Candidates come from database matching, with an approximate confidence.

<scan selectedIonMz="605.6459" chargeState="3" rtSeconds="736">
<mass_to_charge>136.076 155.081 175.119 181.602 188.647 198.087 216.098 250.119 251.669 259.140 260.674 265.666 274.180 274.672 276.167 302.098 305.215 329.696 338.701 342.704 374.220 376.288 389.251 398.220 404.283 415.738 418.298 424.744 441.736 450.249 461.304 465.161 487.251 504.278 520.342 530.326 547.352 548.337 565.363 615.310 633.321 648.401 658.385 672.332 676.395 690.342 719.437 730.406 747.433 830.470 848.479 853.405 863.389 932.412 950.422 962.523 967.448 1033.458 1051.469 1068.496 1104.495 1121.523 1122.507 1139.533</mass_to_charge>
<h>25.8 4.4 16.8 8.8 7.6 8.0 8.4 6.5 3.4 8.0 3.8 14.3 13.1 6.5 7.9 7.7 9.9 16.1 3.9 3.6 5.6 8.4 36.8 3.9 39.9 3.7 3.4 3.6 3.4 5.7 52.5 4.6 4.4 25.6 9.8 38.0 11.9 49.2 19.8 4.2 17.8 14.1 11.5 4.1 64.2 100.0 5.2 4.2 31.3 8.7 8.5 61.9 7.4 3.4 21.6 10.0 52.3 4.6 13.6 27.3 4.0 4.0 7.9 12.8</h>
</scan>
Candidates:
* [TMTpro]-VGSQATNYGEDLTR, probability 0.99
Mods: a TMTpro tag on the N-terminus | Elemental formula: C70[13C]7H124N20[15N]2O28 | Calculated mass: 1813.9131 Da | Mass error: +1.5 ppm | Explained intensity: 83% | Bonds covered: 13 of 13 | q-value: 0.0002 | Source protein: Reticulocalbin-3 (Rcn3, Q8BH97) | Organism: Mus musculus | Precursor neutral mass: 1813.916 Da | Termini: one end was not made by the enzyme
Assignments: 136.08 [imm(Y)], 175.12 [y1], 198.09 [internal-SQ-H2O], 216.10 [internal-SQ], 259.14 [y2-NH3], 276.17 [y2], 302.10 [internal-GED], 305.22 [tag ion], 376.29 [a1], 389.25 [y3], 404.28 [b1], 461.30 [b2], 465.16 [internal-YGED], 487.25 [y4-NH3], 504.28 [y4], 520.34 [a3], 530.33 [b3-H2O], 548.34 [b3], 615.31 [y5-H2O], 633.32 [y5], 648.40 [a4], 658.39 [b4-H2O], 672.33 [y6-H2O], 676.40 [b4], 690.34 [y6], 719.44 [a5], 730.41 [b5-NH3], 747.43 [b5], 830.47 [b6-H2O], 848.48 [b6], 853.41 [y7], 950.42 [y8-NH3], 962.52 [b7], 967.45 [y8], 1051.47 [y9-NH3], 1068.50 [y9], 1121.52 [y10-H2O], 1122.51 [y10-NH3], 1139.53 [y10]

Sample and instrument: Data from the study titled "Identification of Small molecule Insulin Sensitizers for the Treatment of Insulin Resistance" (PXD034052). The specimen is from Mus musculus. Digestion was done with trypsin. Instrument and fragmentation method: Orbitrap Eclipse, HCD.